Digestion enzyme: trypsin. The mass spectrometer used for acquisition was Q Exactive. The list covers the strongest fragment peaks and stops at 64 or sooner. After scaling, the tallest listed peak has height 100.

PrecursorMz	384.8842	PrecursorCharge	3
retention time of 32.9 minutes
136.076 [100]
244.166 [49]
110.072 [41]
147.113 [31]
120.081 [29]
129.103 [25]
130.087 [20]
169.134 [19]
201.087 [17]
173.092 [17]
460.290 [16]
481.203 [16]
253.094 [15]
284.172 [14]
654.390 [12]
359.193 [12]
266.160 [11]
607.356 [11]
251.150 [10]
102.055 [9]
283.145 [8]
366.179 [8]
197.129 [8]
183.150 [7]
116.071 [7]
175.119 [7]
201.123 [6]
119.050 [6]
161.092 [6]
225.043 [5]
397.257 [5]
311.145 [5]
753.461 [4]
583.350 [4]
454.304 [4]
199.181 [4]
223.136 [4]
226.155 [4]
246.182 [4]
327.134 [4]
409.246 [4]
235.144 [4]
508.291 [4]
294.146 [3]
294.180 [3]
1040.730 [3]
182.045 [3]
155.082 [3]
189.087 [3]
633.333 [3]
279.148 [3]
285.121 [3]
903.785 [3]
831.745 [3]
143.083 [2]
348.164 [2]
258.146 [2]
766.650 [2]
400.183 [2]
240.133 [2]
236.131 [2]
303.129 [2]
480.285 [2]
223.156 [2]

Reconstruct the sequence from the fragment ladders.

Precursor: m/z 384.8842; charge: 3+; neutral mass: 1151.631 Da.

y ladder, read from the C-terminal end, beginning with water plus a proton (19.018):
y1 147.113: +128.095 = K
y2 284.172: +137.059 = H
y3 397.257: +113.085 = L/I
y 583.350: +186.093 = tentatively W, or S + V, order unknown
y 654.390: +71.040 = A
y 753.461: +99.071 = V
Between the last y ion and the whole peptide (MH+): 399.18 = a gap (residues unknown)

The b ions, taken from the N-terminus, build up from a proton (1.007):
b2 189.087: +188.080 = tentatively G + M, or S + T, order unknown
b3 303.129: +114.042 = N
b4 400.183: +97.054 = P

Combined: [188.080]NPVA[186.093]LHK. These steps give only the mass of each gap. Any L could be I.

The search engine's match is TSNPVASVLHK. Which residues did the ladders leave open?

TS accounts for the 188.080 gap (calc. 188.080).
SV accounts for the 186.093 gap (calc. 186.100).
Total: 1151.630 Da calculated, 1151.631 Da from the precursor.

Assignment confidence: 99%
Interpreted peaks: [(110.072, "immonium H"), (147.113, "y1"), (129.103, "y1-H2O"), (130.087, "y1-NH3"), (284.172, "y2"), (654.390, "y6"), (266.160, "y2-H2O"), (161.092, "a2"), (397.257, "y3"), (753.461, "y7"), (583.350, "y5"), (189.087, "b2"), (285.121, "b3-H2O"), (258.146, "internal VAS"), (400.183, "b4"), (240.133, "internal VAS-H2O"), (303.129, "b3")]